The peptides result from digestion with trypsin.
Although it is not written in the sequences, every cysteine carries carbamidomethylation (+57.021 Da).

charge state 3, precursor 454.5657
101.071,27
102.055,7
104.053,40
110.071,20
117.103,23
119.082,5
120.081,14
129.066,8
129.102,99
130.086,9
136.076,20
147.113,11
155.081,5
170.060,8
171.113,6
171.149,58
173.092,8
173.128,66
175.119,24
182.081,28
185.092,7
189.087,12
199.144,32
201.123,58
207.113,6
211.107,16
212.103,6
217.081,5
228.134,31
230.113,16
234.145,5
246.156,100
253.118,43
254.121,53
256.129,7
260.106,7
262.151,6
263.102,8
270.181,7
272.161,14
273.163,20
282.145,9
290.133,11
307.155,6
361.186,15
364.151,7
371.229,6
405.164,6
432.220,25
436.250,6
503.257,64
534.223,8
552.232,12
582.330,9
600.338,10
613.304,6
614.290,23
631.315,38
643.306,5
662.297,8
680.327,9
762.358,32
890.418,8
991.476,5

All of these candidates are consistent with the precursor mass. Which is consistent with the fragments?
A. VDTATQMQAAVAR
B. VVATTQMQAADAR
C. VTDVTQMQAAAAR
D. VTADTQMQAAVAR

VVATTQMQAADAR, option B.

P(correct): 99%
Explained peaks:
imm Q	101.071
imm M	104.053
a2	171.149
y1	175.119
b2	199.144
y2	246.156
b3	270.181
int. VAT	272.161
y6-H2O++	307.155
y3	361.186
b4	371.229
y4	432.220
y5	503.257
b6-H2O	582.330
b6	600.338
y6-H2O	613.304
y6-NH3	614.290
y6	631.315
y7	762.358
y8	890.418
y9	991.476